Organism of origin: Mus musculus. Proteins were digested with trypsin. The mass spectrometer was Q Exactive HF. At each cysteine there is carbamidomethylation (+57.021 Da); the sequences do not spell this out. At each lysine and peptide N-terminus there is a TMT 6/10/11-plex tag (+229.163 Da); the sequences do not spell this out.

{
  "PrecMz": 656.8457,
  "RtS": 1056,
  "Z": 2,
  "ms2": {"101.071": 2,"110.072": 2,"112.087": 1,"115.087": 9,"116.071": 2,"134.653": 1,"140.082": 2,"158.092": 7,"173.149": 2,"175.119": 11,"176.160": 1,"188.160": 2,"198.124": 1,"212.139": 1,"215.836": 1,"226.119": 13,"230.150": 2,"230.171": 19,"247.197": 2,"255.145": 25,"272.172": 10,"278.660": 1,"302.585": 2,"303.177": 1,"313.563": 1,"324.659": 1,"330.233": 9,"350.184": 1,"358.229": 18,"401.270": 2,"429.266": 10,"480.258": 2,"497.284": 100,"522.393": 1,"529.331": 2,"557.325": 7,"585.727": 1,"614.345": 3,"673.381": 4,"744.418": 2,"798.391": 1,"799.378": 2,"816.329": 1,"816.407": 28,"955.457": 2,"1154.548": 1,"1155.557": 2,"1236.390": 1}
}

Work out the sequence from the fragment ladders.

The uncharged mass of the precursor at m/z 656.8457 (2+) is 1311.677 Da.

y ions: C-terminus first, starting mass water plus a proton (19.018):
y1 175.119: +156.101 = R
y2 272.172: +97.053 = P
y4 497.284: +225.112 = a gap (could be P + Q, in either order)
y ion 955.457: +458.173 = an unread stretch
Remaining mass between the last y ion and MH+: 357.23 = Q with the terminal +229.16

Series: b; read from: N-terminus; start: a proton (1.007):
b1 358.229: +357.222 = Q with the terminal +229.16
b2 429.266: +71.037 = A
b3 557.325: +128.059 = Q
b4 614.345: +57.020 = G
b6 816.407: +202.062 = a gap (could be A + M, or D + S, in either order)

Together the steps give QAQG{202.062}{225.112}PR, with each open stretch written as its mass.

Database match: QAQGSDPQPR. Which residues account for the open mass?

SD accounts for the 202.062 gap (calc. 202.059).
PQ accounts for the 225.112 gap (calc. 225.111).
The whole peptide comes to 1311.673 Da, against 1311.677 measured.

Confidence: firm
Annotated peaks: 101.071 = imm(Q) | 112.087 = imm(R-NH3) | 158.092 = y1-NH3 | 175.119 = y1 | 198.124 = PQ-CO internal | 226.119 = PQ internal | 230.171 = tag ion | 255.145 = y2-NH3 | 272.172 = y2 | 330.233 = a1 | 358.229 = b1 | 401.270 = a2 | 429.266 = b2 | 480.258 = y4-NH3 | 497.284 = y4 | 529.331 = a3 | 557.325 = b3 | 614.345 = b4 | 798.391 = b6-H2O | 799.378 = b6-NH3 | 816.407 = b6 | 955.457 = y9